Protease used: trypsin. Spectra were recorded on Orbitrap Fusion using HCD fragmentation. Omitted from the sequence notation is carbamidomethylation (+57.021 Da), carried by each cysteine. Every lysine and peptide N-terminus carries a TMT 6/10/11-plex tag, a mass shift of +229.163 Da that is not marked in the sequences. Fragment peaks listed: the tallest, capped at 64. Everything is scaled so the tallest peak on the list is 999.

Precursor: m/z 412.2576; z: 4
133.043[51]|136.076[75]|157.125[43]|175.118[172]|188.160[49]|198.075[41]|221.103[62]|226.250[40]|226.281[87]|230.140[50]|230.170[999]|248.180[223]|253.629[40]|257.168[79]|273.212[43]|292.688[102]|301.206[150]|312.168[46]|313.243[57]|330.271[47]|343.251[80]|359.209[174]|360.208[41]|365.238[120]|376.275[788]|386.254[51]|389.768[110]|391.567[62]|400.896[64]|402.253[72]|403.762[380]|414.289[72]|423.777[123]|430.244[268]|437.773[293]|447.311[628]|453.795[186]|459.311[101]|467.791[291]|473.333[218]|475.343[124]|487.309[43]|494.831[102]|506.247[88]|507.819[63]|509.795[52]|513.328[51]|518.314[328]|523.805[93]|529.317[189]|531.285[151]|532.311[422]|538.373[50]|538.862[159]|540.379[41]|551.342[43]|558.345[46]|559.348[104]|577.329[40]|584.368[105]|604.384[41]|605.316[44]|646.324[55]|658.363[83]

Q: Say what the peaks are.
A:
ion	m/z
y1	376.275
y2	473.333
y4 2+	459.311
y5 2+	494.831
y6 2+	559.348
b1	359.209
b2	430.244
b3	529.317
b4	658.363
a2	402.253
cleaved tag	230.170

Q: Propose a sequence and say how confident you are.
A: EAVEASKPK
ID confidence: firm

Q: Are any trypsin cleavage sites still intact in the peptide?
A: Zero missed sites.

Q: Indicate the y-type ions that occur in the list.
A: y1, y2, y4, y5 and y6.

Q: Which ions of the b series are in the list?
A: b1, b2, b3 and b4.

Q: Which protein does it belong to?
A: U3 small nucleolar RNA-associated protein 14 homolog A (UTP14A, Q9BVJ6), residues 614 to 622 (not unique: other genes encoding it, 1).